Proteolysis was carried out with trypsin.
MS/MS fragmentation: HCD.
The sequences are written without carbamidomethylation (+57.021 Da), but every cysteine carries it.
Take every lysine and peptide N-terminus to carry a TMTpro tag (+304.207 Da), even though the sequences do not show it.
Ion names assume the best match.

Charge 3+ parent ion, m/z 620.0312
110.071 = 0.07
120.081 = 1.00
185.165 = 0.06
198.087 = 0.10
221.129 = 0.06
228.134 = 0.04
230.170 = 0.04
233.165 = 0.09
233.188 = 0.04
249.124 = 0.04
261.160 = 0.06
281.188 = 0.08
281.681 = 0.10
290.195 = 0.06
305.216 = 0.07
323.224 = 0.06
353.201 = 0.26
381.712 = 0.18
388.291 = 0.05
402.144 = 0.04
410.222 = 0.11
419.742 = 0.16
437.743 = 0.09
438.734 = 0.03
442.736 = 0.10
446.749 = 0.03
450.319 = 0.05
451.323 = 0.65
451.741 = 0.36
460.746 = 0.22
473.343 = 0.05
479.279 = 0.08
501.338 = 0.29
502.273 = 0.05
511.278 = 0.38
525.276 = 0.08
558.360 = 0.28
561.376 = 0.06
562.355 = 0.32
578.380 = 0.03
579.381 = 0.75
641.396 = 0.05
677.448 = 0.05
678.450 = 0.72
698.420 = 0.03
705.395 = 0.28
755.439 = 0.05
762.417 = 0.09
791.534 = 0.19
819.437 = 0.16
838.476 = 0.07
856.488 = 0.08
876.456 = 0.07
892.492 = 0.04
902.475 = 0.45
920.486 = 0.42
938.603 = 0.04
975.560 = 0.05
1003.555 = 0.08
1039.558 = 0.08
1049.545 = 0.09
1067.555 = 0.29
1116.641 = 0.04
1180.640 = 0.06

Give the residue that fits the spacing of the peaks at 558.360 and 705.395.
The separation is 147.035, consistent with methionine (M) with oxidation at residue mass 147.035.

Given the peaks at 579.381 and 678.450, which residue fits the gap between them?
The interval measures 99.069 and matches valine (V), residue mass 99.068.

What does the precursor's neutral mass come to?
Applying (m/z − 1.00728) × 3 yields 1857.072 Da.

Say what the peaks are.
- 451.323: y1 +K
- 579.381: y2 +Q
- 290.195: y2²⁺
- 678.450: y3 +V
- 791.534: y4 +I
- 938.603: y5 +F
- 501.338: b2 +PV
- 558.360: b3 +G
- 705.395: b4 +M[Oxidation]
- 762.417: b5 +G
- 819.437: b6 +G
- 920.486: b7 +T
- 1067.555: b8 +F
- 1180.640: b9 +I
- 562.355: y2-NH3
- 281.681: y2-NH3²⁺
- 641.396: b4-CH4SO
- 698.420: b5-CH4SO
- 755.439: b6-CH4SO
- 856.488: b7-CH4SO
- 902.475: b7-H2O
- 1003.555: b8-CH4SO
- 1049.545: b8-H2O
- 1116.641: b9-CH4SO
- 473.343: a2
- 892.492: a7
- 1039.558: a8
- 221.129: internal-TF-CO
- 228.134: internal-VQ
- 233.165: internal-FI-CO
- 249.124: internal-TF
- 261.160: internal-FI
- 120.081: imm(F)
- 305.216: tag ion

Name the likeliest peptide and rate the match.
PVGM[Oxidation]GGTFIVQK [almost certain]

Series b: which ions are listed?
b2, b3, b4, b5, b6, b7, b8 and b9.